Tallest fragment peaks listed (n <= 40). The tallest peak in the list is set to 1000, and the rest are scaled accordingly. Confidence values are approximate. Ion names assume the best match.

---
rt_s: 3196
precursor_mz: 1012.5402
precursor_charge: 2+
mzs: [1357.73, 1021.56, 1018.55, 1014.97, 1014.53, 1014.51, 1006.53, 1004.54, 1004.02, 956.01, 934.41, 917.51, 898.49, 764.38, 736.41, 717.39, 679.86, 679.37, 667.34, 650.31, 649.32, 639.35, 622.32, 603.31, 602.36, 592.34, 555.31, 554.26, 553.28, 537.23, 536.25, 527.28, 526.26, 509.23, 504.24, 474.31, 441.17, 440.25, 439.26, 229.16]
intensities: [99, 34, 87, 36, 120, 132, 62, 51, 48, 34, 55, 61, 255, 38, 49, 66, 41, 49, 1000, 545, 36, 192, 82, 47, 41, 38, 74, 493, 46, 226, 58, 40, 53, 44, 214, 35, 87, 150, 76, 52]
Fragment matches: 441.17: b5+, 474.31: y4+, 526.26: a6+, 536.25: b6-H2O+, 537.23: b6-NH3+, 554.26: b6+, 602.36: y5+, 622.32: y11-NH3++, 639.35: a7+, 649.32: b7-H2O+, 650.31: b7-NH3+, 667.34: b7+, 679.37: y12++, 717.39: y6+, 764.38: b8+, 898.49: y16++, 917.51: y8+, 1004.02: prec-NH3++, 1006.53: b10+, 1018.55: y9+, 1357.73: y12+
Call: GGNPDILPEITSLDQSVLR
Certainty: 0.99
PTMs: none | Elemental formula: C87H146N24O31 | Monoisotopic mass: 2023.0586 Da | Precursor error: +3.6 ppm | Observed mass: 2023.066 Da | Stretches of unproven order: G1-N3, P4-D5, E9-I10, S12-L13, S16-R19

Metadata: Sampled organism(s): Phocaeicola dorei CL02T00C15. Experimental condition: strain: CL02T00C15; medium: SAB+ broth. Proteolysis: trypsin. Data were collected on timsTOF Pro.